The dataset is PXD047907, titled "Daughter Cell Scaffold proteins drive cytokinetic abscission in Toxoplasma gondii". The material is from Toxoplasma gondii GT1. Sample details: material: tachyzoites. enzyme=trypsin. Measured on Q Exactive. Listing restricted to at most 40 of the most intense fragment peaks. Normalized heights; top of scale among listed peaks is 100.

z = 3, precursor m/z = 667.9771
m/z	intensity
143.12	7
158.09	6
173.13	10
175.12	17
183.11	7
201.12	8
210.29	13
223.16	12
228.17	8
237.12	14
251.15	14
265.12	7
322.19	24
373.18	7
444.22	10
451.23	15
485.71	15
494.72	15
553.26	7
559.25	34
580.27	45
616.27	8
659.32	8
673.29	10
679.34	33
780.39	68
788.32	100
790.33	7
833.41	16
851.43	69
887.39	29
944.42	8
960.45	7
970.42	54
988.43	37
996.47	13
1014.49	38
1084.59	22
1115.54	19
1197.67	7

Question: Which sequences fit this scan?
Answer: RSEAN(+0.98)GGDVTYATVEEFR
Reliability: 0.99
Not ruled out: n/a

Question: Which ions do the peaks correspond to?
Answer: 175.12 -> y1, 322.19 -> y2, 451.23 -> y3, 580.27 -> y4, 679.34 -> y5, 780.39 -> y6, 851.43 -> y7, 1014.49 -> y8, 1115.54 -> y9, 373.18 -> b3, 444.22 -> b4, 559.25 -> b5, 616.27 -> b6, 673.29 -> b7, 788.32 -> b8, 887.39 -> b9, 988.43 -> b10, 494.72 -> b10(2+), 158.09 -> y1-NH3, 833.41 -> y7-H2O, 996.47 -> y8-H2O, 970.42 -> b10-H2O, 485.71 -> b10-H2O(2+), 173.13 -> internal VT-CO, 183.11 -> internal VT-H2O, 201.12 -> internal VT, 237.12 -> internal TY-CO, 265.12 -> internal TY

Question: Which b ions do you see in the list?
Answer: b3, b4, b5, b6, b7, b8, b9 and b10.

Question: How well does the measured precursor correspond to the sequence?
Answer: m/z calculated: 667.9765. Resulting error: +1.0 ppm.